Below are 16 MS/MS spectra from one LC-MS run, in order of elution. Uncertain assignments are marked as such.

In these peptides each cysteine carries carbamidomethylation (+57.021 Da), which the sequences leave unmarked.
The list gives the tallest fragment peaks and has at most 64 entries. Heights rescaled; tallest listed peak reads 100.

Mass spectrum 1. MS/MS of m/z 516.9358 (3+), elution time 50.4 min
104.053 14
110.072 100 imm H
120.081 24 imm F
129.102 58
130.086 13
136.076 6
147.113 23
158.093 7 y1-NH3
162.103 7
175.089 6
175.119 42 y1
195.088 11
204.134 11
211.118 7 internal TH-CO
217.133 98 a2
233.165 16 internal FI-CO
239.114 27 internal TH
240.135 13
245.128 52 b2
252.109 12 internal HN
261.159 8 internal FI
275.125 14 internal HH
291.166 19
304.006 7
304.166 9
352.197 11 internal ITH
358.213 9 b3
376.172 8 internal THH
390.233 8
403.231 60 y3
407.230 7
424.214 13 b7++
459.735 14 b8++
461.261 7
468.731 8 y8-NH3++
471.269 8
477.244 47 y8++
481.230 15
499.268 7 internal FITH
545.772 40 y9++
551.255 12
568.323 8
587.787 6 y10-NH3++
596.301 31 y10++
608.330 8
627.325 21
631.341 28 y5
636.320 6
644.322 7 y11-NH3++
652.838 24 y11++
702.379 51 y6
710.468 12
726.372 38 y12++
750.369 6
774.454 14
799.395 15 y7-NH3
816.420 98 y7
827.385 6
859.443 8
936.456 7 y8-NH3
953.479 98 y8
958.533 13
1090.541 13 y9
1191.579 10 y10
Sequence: PFITHHNALDVER (0.99)
Observed mass: 1547.786 Da

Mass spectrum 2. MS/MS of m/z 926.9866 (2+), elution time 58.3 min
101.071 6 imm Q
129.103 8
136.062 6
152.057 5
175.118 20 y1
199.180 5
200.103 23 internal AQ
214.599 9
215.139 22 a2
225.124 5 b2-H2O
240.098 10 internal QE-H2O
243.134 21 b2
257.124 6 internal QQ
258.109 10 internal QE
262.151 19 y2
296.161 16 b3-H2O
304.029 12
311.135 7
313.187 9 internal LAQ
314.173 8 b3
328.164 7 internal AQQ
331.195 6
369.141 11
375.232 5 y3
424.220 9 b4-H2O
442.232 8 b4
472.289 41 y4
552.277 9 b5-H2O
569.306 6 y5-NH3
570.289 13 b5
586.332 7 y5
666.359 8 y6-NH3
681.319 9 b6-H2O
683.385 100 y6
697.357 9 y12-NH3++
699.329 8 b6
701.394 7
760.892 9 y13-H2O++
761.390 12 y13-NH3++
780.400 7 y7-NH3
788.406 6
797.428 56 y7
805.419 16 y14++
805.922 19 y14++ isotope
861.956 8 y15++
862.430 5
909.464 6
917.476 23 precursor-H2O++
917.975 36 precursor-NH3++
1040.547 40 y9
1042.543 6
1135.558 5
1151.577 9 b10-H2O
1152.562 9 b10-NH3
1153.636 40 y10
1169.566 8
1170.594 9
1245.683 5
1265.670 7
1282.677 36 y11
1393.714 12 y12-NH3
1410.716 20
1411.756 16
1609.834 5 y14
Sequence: ELAQQELDKNPNPISR picked at isotope +1 (0.99)
Observed mass: 1851.959 Da (M+1 peak)

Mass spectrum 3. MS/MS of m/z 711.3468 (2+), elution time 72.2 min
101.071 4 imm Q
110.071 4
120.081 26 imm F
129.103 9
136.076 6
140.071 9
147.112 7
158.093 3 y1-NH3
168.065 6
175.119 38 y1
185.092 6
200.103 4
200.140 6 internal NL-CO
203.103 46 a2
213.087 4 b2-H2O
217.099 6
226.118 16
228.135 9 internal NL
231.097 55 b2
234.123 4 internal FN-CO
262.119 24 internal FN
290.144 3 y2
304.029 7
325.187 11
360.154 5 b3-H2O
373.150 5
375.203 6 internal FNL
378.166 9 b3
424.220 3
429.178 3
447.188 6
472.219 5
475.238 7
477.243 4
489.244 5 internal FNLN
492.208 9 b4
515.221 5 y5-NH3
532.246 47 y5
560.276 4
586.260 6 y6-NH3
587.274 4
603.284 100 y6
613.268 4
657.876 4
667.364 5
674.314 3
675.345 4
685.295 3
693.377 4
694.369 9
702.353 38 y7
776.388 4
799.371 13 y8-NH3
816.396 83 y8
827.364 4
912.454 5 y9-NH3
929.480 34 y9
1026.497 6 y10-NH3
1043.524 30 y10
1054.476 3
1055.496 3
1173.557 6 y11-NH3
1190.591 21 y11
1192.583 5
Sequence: TEFNLNVAGGQDR picked at isotope +1 (0.99)
Observed mass: 1420.679 Da (M+1 peak)

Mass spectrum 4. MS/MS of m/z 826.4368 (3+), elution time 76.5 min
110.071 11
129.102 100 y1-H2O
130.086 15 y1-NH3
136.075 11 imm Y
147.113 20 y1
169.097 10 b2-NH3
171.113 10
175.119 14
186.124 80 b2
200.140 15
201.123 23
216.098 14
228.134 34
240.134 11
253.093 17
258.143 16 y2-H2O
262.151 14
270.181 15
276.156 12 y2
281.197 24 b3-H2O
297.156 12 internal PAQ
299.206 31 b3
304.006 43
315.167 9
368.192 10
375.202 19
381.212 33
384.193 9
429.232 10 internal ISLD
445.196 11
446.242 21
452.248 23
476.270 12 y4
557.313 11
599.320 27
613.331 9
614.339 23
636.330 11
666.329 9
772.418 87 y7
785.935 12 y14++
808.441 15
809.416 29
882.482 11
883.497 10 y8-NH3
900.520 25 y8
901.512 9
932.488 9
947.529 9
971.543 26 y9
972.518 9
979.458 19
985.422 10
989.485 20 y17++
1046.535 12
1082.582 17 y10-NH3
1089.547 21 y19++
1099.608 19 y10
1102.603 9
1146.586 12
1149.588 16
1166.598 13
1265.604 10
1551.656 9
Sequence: GKISLDEYTEQIQAKPAQSIEK picked at isotope +1 (0.99)
Observed mass: 2476.289 Da (M+1 peak)

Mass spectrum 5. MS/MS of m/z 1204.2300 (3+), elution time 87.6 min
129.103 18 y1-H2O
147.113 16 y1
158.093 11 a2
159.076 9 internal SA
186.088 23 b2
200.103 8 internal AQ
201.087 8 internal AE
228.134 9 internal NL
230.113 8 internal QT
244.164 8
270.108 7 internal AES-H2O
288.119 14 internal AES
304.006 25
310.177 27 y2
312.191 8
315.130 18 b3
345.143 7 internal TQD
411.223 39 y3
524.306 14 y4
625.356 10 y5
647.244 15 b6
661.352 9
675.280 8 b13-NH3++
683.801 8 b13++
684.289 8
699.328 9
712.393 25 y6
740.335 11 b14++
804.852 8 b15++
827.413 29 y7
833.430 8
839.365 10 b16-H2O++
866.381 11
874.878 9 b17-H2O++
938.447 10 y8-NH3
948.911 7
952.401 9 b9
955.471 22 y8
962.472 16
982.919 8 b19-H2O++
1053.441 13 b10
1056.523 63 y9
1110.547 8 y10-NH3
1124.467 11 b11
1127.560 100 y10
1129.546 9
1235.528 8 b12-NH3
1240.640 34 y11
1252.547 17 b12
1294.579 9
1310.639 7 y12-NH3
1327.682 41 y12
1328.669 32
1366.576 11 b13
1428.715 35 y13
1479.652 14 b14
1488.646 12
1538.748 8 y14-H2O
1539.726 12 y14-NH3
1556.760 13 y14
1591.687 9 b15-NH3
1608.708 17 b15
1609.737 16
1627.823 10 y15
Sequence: NAESNMPHATAQNLESAESAQTSIATQDSTLTYK picked at isotope +1 (0.99)
Observed mass: 3609.668 Da (M+1 peak)

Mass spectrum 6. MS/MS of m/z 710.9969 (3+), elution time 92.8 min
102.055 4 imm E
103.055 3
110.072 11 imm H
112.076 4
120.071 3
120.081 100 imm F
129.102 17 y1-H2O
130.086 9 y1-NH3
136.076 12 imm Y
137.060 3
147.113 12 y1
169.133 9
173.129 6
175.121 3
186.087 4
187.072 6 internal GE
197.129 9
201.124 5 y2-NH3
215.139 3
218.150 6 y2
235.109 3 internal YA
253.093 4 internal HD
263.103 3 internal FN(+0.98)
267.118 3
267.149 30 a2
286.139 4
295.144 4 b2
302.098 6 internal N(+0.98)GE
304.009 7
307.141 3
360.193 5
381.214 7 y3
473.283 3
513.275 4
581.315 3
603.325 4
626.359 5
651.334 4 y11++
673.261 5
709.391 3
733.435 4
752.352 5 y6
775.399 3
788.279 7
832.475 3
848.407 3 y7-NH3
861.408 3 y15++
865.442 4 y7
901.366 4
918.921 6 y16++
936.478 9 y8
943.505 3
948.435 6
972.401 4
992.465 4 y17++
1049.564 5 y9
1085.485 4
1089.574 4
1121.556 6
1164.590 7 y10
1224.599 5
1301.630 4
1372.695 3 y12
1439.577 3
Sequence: FFN(+0.98)GEYAHDIALNQEYAK (0.90)
Observed mass: 2129.969 Da

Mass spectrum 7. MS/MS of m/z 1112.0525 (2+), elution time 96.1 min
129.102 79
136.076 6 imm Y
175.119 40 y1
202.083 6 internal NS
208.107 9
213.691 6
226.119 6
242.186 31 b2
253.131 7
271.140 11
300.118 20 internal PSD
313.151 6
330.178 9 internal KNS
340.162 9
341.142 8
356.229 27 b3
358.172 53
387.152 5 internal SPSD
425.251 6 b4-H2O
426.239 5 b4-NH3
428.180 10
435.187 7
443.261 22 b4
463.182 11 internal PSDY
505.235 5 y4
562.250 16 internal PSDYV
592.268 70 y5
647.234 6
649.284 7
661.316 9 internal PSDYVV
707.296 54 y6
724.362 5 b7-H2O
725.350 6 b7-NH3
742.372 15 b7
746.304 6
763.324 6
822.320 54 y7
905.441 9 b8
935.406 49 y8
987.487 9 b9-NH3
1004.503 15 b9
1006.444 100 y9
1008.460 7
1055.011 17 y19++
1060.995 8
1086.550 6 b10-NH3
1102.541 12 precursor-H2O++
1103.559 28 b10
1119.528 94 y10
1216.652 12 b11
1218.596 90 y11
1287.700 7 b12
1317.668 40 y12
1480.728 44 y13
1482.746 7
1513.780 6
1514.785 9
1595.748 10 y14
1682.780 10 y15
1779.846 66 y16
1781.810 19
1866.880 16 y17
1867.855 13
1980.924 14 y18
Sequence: IKNSPSDYVVLAIDDSNTDR picked at isotope +1 (0.99)
Observed mass: 2222.090 Da (M+1 peak)

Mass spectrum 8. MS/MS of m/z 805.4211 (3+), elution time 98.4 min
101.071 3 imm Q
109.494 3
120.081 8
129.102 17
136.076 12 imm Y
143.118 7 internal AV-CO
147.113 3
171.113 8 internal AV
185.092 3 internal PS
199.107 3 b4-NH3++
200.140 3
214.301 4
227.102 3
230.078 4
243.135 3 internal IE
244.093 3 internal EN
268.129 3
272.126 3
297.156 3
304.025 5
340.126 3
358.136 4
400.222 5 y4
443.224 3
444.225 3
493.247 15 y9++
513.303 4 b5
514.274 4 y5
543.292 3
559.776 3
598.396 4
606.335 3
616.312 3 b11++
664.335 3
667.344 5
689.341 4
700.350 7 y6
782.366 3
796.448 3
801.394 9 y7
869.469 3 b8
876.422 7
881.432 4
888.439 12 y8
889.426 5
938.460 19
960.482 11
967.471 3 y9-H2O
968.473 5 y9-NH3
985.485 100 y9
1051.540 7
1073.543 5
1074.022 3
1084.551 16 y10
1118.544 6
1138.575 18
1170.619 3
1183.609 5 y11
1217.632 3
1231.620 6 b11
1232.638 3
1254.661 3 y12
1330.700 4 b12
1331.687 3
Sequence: IKN(+0.98)GVIENYQAVVPSTWNAGPR (0.90)
Observed mass: 2413.241 Da

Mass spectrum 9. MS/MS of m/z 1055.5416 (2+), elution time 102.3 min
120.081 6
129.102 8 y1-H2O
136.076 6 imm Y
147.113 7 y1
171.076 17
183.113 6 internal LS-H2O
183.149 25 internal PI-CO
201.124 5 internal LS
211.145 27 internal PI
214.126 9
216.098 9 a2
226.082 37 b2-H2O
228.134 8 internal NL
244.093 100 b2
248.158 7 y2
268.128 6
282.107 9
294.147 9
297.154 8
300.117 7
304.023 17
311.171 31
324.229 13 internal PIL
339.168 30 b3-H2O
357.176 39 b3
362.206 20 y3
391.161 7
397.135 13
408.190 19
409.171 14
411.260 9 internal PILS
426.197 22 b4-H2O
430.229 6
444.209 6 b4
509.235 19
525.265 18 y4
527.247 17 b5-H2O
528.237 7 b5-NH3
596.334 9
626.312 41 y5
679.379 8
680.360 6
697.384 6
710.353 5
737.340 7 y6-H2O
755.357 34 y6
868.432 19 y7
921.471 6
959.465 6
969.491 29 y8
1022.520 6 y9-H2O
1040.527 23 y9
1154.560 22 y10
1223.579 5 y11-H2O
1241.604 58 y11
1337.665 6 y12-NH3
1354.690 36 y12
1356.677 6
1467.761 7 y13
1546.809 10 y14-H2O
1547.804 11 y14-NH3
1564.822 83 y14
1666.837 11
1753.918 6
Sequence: ENLSTPILSNATLETYNTK picked at isotope +1 (0.99)
Observed mass: 2109.069 Da (M+1 peak)

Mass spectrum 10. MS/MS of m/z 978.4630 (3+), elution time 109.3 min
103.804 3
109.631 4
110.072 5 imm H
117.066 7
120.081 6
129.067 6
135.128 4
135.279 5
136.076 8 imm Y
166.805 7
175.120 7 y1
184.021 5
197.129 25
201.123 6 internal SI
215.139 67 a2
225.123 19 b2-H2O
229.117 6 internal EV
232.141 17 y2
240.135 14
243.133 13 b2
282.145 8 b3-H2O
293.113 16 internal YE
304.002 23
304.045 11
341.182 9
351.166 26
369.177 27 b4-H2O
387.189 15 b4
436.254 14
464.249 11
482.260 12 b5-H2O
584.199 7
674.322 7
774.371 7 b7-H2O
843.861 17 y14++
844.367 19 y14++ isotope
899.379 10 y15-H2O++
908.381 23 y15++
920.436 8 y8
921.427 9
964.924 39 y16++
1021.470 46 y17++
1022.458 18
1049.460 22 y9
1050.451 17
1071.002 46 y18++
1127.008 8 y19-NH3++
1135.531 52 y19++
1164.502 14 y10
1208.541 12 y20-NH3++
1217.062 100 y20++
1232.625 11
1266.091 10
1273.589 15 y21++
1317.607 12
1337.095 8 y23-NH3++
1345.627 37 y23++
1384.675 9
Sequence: EIGSIYEVLIENHRDDEGQTWSEGR picked at isotope +1 (0.99)
Observed mass: 2932.367 Da (M+1 peak)

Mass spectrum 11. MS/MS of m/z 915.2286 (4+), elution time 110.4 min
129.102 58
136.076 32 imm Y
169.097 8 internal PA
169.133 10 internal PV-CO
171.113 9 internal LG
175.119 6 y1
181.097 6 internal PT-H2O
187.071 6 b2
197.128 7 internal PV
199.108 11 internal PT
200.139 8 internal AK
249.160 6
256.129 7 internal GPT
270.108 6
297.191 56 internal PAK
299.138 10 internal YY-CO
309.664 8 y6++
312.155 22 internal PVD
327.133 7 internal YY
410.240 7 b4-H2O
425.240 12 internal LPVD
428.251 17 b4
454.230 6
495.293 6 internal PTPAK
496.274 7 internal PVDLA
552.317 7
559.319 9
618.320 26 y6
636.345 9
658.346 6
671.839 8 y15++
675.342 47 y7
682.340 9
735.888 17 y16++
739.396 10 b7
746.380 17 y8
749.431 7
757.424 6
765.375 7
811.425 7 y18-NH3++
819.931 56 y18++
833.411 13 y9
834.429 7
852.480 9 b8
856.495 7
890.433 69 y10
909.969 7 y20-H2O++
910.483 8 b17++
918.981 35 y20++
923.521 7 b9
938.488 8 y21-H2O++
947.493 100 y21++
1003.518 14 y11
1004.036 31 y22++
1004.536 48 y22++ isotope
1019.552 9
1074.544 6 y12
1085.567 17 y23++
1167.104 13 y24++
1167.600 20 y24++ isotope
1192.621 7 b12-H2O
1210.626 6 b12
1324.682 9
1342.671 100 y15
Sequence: GEKLPVDLAGETIYYLGPTPAKPGNAIGSAGPTTSGR picked at isotope +2 (0.99)
Observed mass: 3656.885 Da (M+2 peak)

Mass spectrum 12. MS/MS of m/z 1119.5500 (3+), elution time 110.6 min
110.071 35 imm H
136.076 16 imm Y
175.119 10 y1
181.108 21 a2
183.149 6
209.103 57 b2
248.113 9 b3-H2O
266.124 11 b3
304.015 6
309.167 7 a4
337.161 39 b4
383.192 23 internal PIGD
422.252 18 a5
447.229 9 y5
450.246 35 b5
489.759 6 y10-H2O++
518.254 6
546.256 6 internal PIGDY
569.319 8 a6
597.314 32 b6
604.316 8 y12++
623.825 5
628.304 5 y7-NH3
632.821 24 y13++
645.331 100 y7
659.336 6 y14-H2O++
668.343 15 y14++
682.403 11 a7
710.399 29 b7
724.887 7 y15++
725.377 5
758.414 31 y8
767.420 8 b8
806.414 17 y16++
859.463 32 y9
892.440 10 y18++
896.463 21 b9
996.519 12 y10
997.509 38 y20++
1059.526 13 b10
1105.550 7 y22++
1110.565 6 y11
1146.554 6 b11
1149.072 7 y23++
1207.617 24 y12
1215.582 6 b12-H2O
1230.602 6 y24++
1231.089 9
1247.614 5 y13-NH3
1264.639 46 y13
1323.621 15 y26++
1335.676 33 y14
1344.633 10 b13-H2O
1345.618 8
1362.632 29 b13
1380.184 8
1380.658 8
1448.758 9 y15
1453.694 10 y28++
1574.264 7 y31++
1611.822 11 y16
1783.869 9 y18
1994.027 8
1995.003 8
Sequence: HAGAIFLGEYSSEPIGDYLAGPNHTLPTGGSAR picked at isotope +1 (0.99)
Observed mass: 3355.628 Da (M+1 peak)

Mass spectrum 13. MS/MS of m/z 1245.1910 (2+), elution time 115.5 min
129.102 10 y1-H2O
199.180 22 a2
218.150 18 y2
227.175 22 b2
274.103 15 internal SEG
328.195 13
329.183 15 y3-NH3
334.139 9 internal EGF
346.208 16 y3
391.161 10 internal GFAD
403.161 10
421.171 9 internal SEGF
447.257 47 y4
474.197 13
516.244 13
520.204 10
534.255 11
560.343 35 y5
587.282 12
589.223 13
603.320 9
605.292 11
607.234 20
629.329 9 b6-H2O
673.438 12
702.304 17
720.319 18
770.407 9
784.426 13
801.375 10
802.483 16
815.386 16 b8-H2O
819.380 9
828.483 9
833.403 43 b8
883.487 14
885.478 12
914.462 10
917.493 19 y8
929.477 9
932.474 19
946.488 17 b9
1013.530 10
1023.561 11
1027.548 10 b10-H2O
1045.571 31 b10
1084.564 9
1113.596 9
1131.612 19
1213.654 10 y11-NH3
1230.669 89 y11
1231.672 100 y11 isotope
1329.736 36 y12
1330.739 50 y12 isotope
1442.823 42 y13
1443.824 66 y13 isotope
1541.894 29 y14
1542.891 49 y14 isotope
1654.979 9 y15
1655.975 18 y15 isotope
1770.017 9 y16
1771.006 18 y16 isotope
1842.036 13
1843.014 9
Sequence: ILSEGFADIVLVGQKDEILTQAK picked at isotope +2 (0.95) / ILSEGFADIVLVGQ(+0.98)KDEILTQAK picked at isotope +1 (0.05)
Observed mass: 2488.367 Da (M+2 peak)

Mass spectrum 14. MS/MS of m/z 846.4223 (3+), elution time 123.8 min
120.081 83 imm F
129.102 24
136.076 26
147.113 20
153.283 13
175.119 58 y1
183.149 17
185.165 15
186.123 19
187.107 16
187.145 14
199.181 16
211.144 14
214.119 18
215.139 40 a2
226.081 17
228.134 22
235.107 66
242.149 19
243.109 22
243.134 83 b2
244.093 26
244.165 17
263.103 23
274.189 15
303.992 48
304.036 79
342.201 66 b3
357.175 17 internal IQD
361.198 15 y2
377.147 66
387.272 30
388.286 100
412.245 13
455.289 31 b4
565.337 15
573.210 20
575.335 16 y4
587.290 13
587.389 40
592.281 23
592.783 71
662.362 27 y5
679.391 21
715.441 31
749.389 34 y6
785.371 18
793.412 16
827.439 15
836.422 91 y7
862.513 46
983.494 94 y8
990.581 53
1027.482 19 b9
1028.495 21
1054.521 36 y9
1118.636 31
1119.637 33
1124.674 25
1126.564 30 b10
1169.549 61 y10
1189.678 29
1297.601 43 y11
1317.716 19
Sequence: IEVIVDENN(+0.98)VIQDAFSSSTLWR picked at isotope +1 (0.50) / IEVIVDEN(+0.98)NVIQDAFSSSTLWR picked at isotope +1 (0.40)
Observed mass: 2536.245 Da (M+1 peak)

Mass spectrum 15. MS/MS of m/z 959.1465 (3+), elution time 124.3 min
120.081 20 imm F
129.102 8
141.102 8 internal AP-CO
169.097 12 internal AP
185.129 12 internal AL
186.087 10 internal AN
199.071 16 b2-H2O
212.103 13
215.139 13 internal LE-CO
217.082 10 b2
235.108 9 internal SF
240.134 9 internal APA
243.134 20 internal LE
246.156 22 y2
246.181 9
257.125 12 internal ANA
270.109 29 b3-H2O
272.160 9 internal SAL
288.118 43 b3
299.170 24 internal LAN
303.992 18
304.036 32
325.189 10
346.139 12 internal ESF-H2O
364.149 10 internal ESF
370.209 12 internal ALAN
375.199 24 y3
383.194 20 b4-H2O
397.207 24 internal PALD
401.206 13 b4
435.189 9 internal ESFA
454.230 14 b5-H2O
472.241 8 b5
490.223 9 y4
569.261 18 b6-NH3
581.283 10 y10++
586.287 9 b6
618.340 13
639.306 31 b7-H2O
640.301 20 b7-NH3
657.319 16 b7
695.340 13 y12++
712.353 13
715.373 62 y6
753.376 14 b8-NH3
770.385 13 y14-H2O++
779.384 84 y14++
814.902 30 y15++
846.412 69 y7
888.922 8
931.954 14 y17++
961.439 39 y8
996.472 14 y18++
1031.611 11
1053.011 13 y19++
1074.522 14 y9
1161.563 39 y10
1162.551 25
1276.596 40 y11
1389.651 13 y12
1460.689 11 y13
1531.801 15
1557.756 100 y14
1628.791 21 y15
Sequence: ESALANALLESFAPALDSIDMPKDEAR picked at isotope +1 (0.99)
Observed mass: 2874.418 Da (M+1 peak)

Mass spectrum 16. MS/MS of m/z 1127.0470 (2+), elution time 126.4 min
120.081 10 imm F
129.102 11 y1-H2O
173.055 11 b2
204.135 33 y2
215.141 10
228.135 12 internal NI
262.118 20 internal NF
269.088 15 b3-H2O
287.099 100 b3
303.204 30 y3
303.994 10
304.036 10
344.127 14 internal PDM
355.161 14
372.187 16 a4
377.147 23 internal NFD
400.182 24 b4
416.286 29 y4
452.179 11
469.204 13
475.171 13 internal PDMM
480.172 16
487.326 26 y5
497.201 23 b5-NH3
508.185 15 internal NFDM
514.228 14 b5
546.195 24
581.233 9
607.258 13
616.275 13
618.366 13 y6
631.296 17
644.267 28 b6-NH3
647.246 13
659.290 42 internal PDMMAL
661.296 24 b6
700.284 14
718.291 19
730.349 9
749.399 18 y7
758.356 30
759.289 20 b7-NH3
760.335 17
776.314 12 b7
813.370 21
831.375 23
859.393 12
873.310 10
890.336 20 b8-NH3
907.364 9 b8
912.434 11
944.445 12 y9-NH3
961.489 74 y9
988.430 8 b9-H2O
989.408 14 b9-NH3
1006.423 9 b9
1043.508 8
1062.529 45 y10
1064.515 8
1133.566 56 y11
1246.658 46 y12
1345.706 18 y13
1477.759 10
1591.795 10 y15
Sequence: N(+0.98)GNINFDMVIATPDMMALVGK picked at isotope +1 (0.85) / NGN(+0.98)INFDMVIATPDMMALVGK picked at isotope +1 (0.05)
Observed mass: 2252.079 Da (M+1 peak)

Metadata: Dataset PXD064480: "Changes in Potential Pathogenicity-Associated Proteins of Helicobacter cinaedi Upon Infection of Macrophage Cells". The sample derives from Helicobacter cinaedi CCUG 18818 = ATCC BAA-847. The sample: strain: ATCC BAA-847. The digesting enzyme was trypsin. Data acquired on Q Exactive HF.